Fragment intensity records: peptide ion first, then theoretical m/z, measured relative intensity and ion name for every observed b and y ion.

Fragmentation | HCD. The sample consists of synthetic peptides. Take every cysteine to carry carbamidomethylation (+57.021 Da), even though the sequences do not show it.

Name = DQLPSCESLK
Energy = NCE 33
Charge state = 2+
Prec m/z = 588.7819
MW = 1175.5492
| m/z | abundance | ion |
| :-: | :-: | :-: |
| 147.113 | 30 | y1 |
| 244.093 | 100 | b2 |
| 260.197 | 9 | y2 |
| 347.229 | 5 | y3 |
| 357.177 | 7 | b3 |
| 410.697 | 11 | y7++ |
| 467.239 | 4 | y8++ |
| 476.271 | 4 | y4 |
| 541.262 | 3 | b5 |
| 636.302 | 4 | y5 |
| 723.334 | 8 | y6 |
| 820.387 | 82 | y7 |
| 933.471 | 12 | y8 |

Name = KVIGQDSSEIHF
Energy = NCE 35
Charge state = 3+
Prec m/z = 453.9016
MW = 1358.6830
| m/z | abundance | ion |
| :-: | :-: | :-: |
| 166.086 | 18 | y1 |
| 228.171 | 10 | b2 |
| 263.671 | 1 | b5++ |
| 303.145 | 100 | y2 |
| 316.656 | 2 | y5++ |
| 321.184 | 1 | b6++ |
| 341.255 | 31 | b3 |
| 360.172 | 2 | y6++ |
| 398.276 | 13 | b4 |
| 416.229 | 25 | y3 |
| 526.335 | 10 | b5 |
| 545.272 | 15 | y4 |
| 632.304 | 30 | y5 |
| 641.362 | 19 | b6 |
| 719.336 | 11 | y6 |
| 834.363 | 8 | y7 |

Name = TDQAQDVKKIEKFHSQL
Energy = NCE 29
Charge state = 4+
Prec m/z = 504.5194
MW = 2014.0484
| m/z | abundance | ion |
| :-: | :-: | :-: |
| 132.102 | 40 | y1 |
| 217.082 | 82 | b2 |
| 260.160 | 7 | y2 |
| 345.140 | 13 | b3 |
| 347.193 | 11 | y3 |
| 416.178 | 7 | b4 |
| 444.732 | 2 | y7++ |
| 452.938 | 29 | y11+++ |
| 462.253 | 11 | b12+++ |
| 484.251 | 11 | y4 |
| 501.274 | 7 | y8++ |
| 533.967 | 9 | y13+++ |
| 556.962 | 27 | b14+++ |
| 557.646 | 82 | y14+++ |
| 564.306 | 4 | b10++ |
| 565.322 | 13 | y9++ |
| 585.972 | 7 | b15+++ |
| 600.332 | 58 | y15+++ |
| 628.659 | 11 | b16+++ |
| 629.369 | 16 | y10++ |
| 631.320 | 7 | y5 |
| 638.674 | 100 | y16+++ |
| 659.263 | 7 | b6 |
| 678.904 | 13 | y11++ |
| 736.417 | 29 | y12++ |
| 759.415 | 9 | y6 |
| 800.446 | 18 | y13++ |
| 834.939 | 7 | b14++ |
| 835.965 | 38 | y14++ |
| 888.457 | 9 | y7 |
| 1001.541 | 7 | y8 |

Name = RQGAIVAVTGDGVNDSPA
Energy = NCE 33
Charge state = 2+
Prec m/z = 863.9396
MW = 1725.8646
| m/z | abundance | ion |
| :-: | :-: | :-: |
| 187.108 | 100 | y2 |
| 274.140 | 11 | y3 |
| 285.167 | 2 | b2 |
| 413.226 | 3 | b4 |
| 448.769 | 3 | b9++ |
| 503.210 | 1 | y5 |
| 526.310 | 9 | b5 |
| 563.304 | 3 | b12++ |
| 625.378 | 17 | b6 |
| 696.415 | 16 | b7 |
| 795.484 | 28 | b8 |
| 896.531 | 9 | b9 |
| 932.396 | 1 | y10 |
| 953.553 | 4 | b10 |
| 1068.580 | 17 | b11 |
| 1125.601 | 9 | b12 |
| 1224.670 | 9 | b13 |
| 1338.712 | 3 | b14 |
| 1453.739 | 18 | b15 |
| 1540.771 | 13 | b16 |

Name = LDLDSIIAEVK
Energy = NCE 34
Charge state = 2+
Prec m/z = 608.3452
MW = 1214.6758
| m/z | abundance | ion |
| :-: | :-: | :-: |
| 147.113 | 13 | y1 |
| 229.118 | 100 | b2 |
| 246.181 | 27 | y2 |
| 342.202 | 8 | b3 |
| 375.224 | 16 | y3 |
| 446.261 | 48 | y4 |
| 457.229 | 9 | b4 |
| 544.261 | 11 | b5 |
| 559.345 | 55 | y5 |
| 657.345 | 6 | b6 |
| 672.429 | 24 | y6 |
| 759.461 | 69 | y7 |
| 841.467 | 2 | b8 |
| 874.488 | 87 | y8 |
| 987.572 | 68 | y9 |
| 1102.599 | 54 | y10 |

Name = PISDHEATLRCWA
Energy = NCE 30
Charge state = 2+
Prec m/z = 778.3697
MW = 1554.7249
| m/z | abundance | ion |
| :-: | :-: | :-: |
| 211.144 | 33 | b2 |
| 298.176 | 20 | b3 |
| 413.203 | 41 | b4 |
| 550.262 | 35 | b5 |
| 572.272 | 34 | y9++ |
| 592.266 | 19 | y4 |
| 629.785 | 14 | y10++ |
| 640.806 | 34 | b11++ |
| 673.301 | 100 | y11++ |
| 679.305 | 34 | b6 |
| 705.350 | 23 | y5 |
| 729.843 | 32 | y12++ |
| 733.846 | 33 | b12++ |
| 806.398 | 47 | y6 |
| 877.435 | 72 | y7 |
| 1006.477 | 58 | y8 |
| 1143.536 | 54 | y9 |
| 1258.563 | 18 | y10 |
| 1345.595 | 55 | y11 |

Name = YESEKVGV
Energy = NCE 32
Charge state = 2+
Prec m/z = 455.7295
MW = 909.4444
| m/z | abundance | ion |
| :-: | :-: | :-: |
| 118.086 | 7 | y1 |
| 175.108 | 13 | y2 |
| 274.176 | 4 | y3 |
| 293.113 | 46 | b2 |
| 380.145 | 2 | b3 |
| 402.271 | 37 | y4 |
| 531.314 | 11 | y5 |
| 618.346 | 100 | y6 |
| 637.283 | 2 | b5 |
| 736.351 | 3 | b6 |
| 747.388 | 30 | y7 |
| 793.373 | 3 | b7 |

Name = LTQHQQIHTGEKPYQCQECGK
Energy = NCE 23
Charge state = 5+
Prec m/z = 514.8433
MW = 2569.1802
| m/z | abundance | ion |
| :-: | :-: | :-: |
| 215.139 | 75 | b2 |
| 364.165 | 75 | y3 |
| 493.208 | 100 | y4 |
| 597.304 | 25 | b15+++ |
| 650.648 | 50 | b16+++ |
| 693.334 | 25 | b17+++ |
| 743.337 | 75 | y18+++ |

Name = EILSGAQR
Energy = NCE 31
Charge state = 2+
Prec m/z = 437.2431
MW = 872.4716
| m/z | abundance | ion |
| :-: | :-: | :-: |
| 175.119 | 10 | y1 |
| 243.134 | 17 | b2 |
| 259.638 | 2 | y5++ |
| 303.178 | 4 | y2 |
| 316.180 | 2 | y6++ |
| 374.215 | 6 | y3 |
| 431.236 | 36 | y4 |
| 518.268 | 100 | y5 |
| 631.352 | 78 | y6 |
| 744.436 | 3 | y7 |

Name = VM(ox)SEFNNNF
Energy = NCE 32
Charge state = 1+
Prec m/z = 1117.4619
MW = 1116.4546
| m/z | abundance | ion |
| :-: | :-: | :-: |
| 166.086 | 97 | y1 |
| 247.111 | 100 | b2 |
| 280.129 | 17 | y2 |
| 334.143 | 48 | b3 |
| 394.172 | 22 | y3 |
| 463.186 | 75 | b4 |
| 508.215 | 15 | y4 |
| 610.254 | 37 | b5 |
| 655.283 | 9 | y5 |
| 724.297 | 20 | b6 |
| 838.340 | 16 | b7 |
| 871.358 | 15 | y7 |
| 952.383 | 5 | b8 |